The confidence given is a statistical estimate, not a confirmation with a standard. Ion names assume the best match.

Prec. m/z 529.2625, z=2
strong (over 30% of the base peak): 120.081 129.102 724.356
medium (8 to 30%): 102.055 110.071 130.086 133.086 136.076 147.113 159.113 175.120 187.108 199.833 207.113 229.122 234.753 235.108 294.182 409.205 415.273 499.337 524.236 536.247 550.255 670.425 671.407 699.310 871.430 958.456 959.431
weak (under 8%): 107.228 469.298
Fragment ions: 147.113 (y1), 294.182 (y2), 409.205 (y3), 524.236 (y4), 724.356 (y6), 871.430 (y7), 958.456 (y8), 187.108 (b2), 129.102 (y1-H2O), 130.086 (y1-NH3), 159.113 (a2), 207.113 (internal-SF-CO), 235.108 (internal-SF), 120.081 (F immonium)
Candidate: VSFSIDDFK - 99%
Mass error: -2.2 ppm
Share of listed intensity explained: 58%
Backbone bonds with an ion: 7 of 8
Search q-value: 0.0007
Order not shown by the fragments: S4-I5

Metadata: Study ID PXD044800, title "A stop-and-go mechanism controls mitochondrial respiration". Species sampled: Saccharomyces cerevisiae. The study asks how assembly of respiratory complex IV and ATP synthase (complex V) is coordinated in yeast mitochondria, identifying the protein Mra1 as a brake on complex IV assembly. Mitochondria from wild-type and knockout yeast were analysed by complexome profiling (blue-native gel slices) and by differential label-free proteomics of triplicate mitochondrial preparations. The protease here was trypsin. Spectra from Orbitrap Exploris 480.